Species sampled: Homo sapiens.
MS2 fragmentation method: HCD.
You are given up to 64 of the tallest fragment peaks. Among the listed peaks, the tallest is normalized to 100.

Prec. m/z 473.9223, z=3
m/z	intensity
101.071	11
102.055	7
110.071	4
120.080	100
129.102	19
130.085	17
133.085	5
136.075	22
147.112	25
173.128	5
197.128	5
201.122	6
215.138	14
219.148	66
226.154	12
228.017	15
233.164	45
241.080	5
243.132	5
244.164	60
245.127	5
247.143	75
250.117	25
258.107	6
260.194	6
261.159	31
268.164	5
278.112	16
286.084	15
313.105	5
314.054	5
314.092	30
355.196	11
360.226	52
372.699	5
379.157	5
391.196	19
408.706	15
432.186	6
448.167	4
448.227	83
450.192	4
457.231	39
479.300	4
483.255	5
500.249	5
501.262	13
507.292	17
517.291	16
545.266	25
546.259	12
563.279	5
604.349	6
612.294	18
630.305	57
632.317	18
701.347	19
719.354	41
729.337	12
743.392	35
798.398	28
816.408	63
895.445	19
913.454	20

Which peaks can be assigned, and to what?
147.11 [y1], 260.19 [y2], 517.29 [y4], 632.32 [y5], 719.35 [y6], 816.41 [y7], 408.71 [y7^2+], 913.45 [y8], 457.23 [y8^2+], 247.14 [b2], 360.23 [b3], 507.29 [b4], 604.35 [b5], 129.10 [y1-H2O], 130.09 [y1-NH3], 701.35 [y6-H2O], 798.40 [y7-H2O], 895.45 [y8-H2O], 448.23 [y8-H2O^2+], 219.15 [a2], 479.30 [a4], 233.16 [FI-CO internal], 245.13 [FP internal], 258.11 [EQ internal], 261.16 [FI internal], 101.07 [imm Q], 102.06 [imm E], 120.08 [imm F]

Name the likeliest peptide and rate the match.
#1 VFIFPPSDEQLK, high, 99%

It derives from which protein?
Immunoglobulin kappa constant (IGKC, P01834), residues 8 to 19 (not unique: other genes encoding it, 1).